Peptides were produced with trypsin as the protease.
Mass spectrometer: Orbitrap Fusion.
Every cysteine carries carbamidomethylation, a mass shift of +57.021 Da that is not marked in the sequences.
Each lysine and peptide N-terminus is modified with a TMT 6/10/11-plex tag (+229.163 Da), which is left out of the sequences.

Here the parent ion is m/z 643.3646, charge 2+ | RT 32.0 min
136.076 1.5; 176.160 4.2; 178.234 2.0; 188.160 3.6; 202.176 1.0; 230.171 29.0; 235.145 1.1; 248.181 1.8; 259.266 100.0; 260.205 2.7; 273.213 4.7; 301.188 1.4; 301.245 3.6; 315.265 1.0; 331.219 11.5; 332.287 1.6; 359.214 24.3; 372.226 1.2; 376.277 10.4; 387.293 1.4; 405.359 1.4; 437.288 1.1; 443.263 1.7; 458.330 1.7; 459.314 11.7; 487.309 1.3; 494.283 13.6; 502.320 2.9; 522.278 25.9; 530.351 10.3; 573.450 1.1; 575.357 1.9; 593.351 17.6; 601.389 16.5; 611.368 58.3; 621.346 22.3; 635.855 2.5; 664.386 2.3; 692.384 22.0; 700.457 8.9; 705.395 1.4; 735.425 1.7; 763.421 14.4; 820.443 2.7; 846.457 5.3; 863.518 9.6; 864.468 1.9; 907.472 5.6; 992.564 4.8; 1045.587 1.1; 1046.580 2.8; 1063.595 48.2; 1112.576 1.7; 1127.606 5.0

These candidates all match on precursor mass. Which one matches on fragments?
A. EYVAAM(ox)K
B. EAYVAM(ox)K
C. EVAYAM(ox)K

A: EYVAAM(ox)K. Matched b and y ions stand at 6 for A, 4 for B and 4 for C.

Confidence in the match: 99%
Identified fragments: 376.277 is y1 | 359.214 is b1 | 522.278 is b2 | 621.346 is b3 | 692.384 is b4 | 763.421 is b5 | 459.314 is y2-CH4SO | 530.351 is y3-CH4SO | 601.389 is y4-CH4SO | 700.457 is y5-CH4SO | 863.518 is y6-CH4SO | 846.457 is b6-CH4SO | 331.219 is a1 | 494.283 is a2 | 593.351 is a3 | 664.386 is a4 | 735.425 is a5 | 611.368 is p-CH4SO++ | 136.076 is imm(Y) | 230.171 is cleaved tag